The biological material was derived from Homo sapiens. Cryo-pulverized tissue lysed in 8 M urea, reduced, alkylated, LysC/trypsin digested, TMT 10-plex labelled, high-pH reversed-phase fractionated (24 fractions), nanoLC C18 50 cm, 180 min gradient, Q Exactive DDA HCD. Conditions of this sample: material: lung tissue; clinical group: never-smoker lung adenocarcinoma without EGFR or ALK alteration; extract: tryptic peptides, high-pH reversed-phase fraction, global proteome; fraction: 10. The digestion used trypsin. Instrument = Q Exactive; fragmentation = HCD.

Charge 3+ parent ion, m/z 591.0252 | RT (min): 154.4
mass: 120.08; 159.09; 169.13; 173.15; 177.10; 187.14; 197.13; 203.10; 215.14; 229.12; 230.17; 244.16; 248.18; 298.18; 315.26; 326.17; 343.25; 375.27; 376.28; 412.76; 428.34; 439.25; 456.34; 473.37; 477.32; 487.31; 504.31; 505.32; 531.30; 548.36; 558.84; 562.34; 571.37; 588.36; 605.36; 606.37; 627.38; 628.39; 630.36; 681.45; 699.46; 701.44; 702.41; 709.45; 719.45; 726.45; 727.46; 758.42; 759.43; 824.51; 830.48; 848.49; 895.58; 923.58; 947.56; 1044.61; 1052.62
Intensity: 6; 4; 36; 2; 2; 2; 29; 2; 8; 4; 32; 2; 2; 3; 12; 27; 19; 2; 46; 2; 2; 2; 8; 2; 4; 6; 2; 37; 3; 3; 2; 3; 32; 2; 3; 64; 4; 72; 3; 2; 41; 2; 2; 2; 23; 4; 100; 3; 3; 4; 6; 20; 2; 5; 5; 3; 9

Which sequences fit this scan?
1. (tmt)-IIDGVPVEITEK(tmt) (prob. 99%)

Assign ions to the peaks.
169.13 int VP-CO, 187.14 int IT-CO, 197.13 int VP, 215.14 int IT, 229.12 int ID, 230.17 tag ion, 244.16 y2-H2O++, 315.26 a1, 326.17 int PVE, 343.25 b1, 376.28 y1, 428.34 a2, 439.25 int PVEI, 456.34 b2, 487.31 y2-H2O, 505.32 y2, 571.37 b3, 588.36 y3-H2O, 606.37 y3, 628.39 b4, 699.46 a5, 701.44 y4-H2O, 709.45 b5-H2O, 719.45 y4, 727.46 b5, 824.51 b6, 830.48 y5-H2O, 848.49 y5, 895.58 a7, 923.58 b7, 947.56 y6, 1044.61 y7, 1052.62 b8

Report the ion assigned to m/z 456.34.
You are looking at b2 at m/z 456.34, which corresponds to the first 2 residues (II), charge 1+.